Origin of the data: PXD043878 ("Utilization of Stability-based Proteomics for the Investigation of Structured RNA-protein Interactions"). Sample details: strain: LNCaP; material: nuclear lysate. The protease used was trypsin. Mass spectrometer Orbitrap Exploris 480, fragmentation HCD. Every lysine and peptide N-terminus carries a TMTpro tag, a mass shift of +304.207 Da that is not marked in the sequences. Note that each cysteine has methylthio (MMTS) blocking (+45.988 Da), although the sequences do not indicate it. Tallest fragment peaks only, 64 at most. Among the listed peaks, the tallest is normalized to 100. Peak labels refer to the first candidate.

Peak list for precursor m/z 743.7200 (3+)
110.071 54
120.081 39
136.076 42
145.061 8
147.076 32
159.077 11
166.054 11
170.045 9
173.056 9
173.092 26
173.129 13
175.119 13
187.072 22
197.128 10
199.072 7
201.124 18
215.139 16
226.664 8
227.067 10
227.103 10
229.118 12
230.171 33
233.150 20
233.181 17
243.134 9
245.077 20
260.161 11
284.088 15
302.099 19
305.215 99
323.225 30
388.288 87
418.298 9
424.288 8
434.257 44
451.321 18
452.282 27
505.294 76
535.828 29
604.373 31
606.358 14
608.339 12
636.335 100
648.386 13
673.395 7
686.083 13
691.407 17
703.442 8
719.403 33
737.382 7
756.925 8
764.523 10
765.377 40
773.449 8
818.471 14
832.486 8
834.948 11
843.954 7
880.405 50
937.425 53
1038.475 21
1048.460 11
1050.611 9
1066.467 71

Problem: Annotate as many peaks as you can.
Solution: b3 = 636.335, cleaved tag = 305.215, b2 = 505.294, b7 = 1066.467, b6 = 937.425, b5 = 880.405, b1 = 434.257, b4 = 765.377, internal DGNK = 719.403, internal GNK = 604.373, a7 = 1038.475, y2 = 233.150, internal EDG = 302.099, y2-H2O = 215.139, internal EDG-H2O = 284.088, a3 = 608.339, b7-H2O = 1048.460, y4 = 764.523, y7 = 1050.611, internal GNKV = 703.442, a4 = 737.382

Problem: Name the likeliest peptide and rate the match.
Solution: EAMEDGEIDGNKVTL (99%)

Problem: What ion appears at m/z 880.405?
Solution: It is b5 at m/z 880.405: the first 5 residues (EAMED), charge 1+.